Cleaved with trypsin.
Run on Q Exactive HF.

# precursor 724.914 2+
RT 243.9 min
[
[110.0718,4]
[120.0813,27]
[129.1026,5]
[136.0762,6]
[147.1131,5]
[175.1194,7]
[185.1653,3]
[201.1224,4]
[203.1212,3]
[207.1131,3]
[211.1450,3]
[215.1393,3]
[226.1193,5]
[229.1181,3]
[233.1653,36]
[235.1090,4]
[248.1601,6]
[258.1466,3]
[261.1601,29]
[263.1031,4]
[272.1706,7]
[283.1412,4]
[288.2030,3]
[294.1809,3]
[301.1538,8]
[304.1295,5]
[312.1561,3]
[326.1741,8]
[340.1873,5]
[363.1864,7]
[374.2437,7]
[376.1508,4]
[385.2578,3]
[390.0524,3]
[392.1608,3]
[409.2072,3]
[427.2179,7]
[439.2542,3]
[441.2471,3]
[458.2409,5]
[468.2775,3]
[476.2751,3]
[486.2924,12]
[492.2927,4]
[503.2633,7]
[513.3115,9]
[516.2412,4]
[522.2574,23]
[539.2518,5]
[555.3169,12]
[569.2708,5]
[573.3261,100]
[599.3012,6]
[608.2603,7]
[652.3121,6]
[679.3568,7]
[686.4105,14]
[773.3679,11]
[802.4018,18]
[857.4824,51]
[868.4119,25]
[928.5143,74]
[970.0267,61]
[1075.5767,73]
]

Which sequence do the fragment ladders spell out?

The precursor is at m/z 724.914, its charge is 2+, and its neutral mass is 1447.813 Da.

From a start of water plus a proton (19.018), the y ions read from the C-terminal end:
y1 147.1131: +128.0953 = K
y2 248.1601: +101.0470 = T
y3 363.1864: +115.0263 = D
y4 476.2751: +113.0887 = L/I
y5 573.3261: +97.0510 = P
y6 686.4105: +113.0844 = L/I
y8 857.4824: +171.0719 = a mass that would fit G + N
y9 928.5143: +71.0319 = A
y10 1075.5767: +147.0624 = F
Mass difference, last y ion to MH+: 373.24 = an unassigned stretch

Series: b; read from: N-terminus; start: a proton (1.007):
b2 261.1601: +260.1528 = a mass that would fit F + L/I
b3 374.2437: +113.0836 = L/I

That gives {260.1528}LFA{171.0719}LPLDTK; these steps do not settle the rest. L = Leu or Ile.

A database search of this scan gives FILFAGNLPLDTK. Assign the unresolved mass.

260.1528 Da is FI, whose residues add up to 260.152.
171.0719 Da is GN, whose residues add up to 171.064.
Its calculated mass is 1447.808 Da, and the precursor gives 1447.813.

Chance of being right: 99%
Identified fragments: 573.33 is y5; 928.51 is y9; 1075.58 is y10; 857.48 is y8; 233.17 is a2; 261.16 is b2; 120.08 is Imm-F; 686.41 is y6; 555.32 is y5-H2O; 326.17 is int(PLD); 427.22 is int(PLDT); 363.19 is y3; 374.24 is b3; 248.16 is y2; 129.10 is y1-H2O; 147.11 is y1; 201.12 is int(LD-CO); 439.25 is int(LPLD); 476.28 is y4; 211.15 is int(LP); 229.12 is int(LD)